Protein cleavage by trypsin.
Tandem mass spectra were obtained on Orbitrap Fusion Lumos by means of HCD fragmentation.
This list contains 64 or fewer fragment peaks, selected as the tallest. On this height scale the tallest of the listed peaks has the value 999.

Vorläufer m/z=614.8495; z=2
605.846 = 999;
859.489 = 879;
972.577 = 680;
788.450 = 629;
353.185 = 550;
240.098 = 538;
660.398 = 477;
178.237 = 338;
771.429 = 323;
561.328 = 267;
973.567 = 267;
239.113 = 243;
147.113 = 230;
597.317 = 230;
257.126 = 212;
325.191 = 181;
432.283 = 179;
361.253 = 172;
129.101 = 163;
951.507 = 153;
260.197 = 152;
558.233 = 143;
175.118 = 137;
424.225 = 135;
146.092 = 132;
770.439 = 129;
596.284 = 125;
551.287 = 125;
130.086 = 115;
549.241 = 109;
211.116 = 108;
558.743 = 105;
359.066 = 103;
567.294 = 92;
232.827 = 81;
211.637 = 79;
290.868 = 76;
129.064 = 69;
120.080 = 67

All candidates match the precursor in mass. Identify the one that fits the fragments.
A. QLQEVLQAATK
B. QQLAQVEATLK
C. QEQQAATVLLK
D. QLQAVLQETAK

B, namely QQLAQVEATLK.

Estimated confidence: 0.99
Annotation: y1-H2O at 129.101 | y1-NH3 at 130.086 | y1 at 147.113 | b2-H2O at 239.113 | b2-NH3 at 240.098 | b2 at 257.126 | y2 at 260.197 | b3-NH3 at 353.185 | b4-NH3 at 424.225 | y4 at 432.283 | b5-H2O at 551.287 | y5 at 561.328 | prec-H2O++ at 605.846 | y6 at 660.398 | y7-H2O at 770.439 | y7-NH3 at 771.429 | y7 at 788.450 | y8 at 859.489 | b9-H2O at 951.507 | y9 at 972.577